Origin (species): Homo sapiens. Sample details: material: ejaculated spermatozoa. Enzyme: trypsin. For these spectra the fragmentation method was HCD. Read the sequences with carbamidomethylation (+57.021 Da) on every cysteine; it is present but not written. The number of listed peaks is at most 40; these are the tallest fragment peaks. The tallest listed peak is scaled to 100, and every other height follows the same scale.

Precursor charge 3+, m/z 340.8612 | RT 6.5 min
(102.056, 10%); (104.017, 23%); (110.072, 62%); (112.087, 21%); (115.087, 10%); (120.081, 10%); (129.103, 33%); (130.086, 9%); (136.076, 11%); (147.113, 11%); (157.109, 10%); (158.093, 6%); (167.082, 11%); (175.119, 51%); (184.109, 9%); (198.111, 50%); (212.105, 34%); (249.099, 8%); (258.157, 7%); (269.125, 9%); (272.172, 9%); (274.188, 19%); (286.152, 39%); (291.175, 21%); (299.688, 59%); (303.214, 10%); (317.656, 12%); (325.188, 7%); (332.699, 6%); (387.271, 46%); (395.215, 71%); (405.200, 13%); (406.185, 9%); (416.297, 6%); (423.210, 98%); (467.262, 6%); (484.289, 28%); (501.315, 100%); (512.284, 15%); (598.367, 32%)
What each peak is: 102.056 immonium E; 110.072 immonium H; 112.087 immonium R-NH3; 157.109 y1-H2O; 158.093 y1-NH3; 175.119 y1; 184.109 PN-CO internal; 212.105 PN internal; 258.157 a2; 269.125 b2-NH3; 274.188 y2; 286.152 b2; 291.175 y5-NH3++; 299.688 y5++; 317.656 b5++; 325.188 PNL internal; 387.271 y3; 395.215 a3; 405.200 b3-H2O; 406.185 b3-NH3; 423.210 b3; 484.289 y4-NH3; 501.315 y4; 598.367 y5
Shortlist:
  REHPNLVR (firm)
Chemical formula: C43H73N17O12
Theoretical neutral mass: 1019.5625 Da
Error: -0.7 ppm
Share of listed intensity explained: 77%
Species: Homo sapiens
Order not shown by the fragments: R1-E2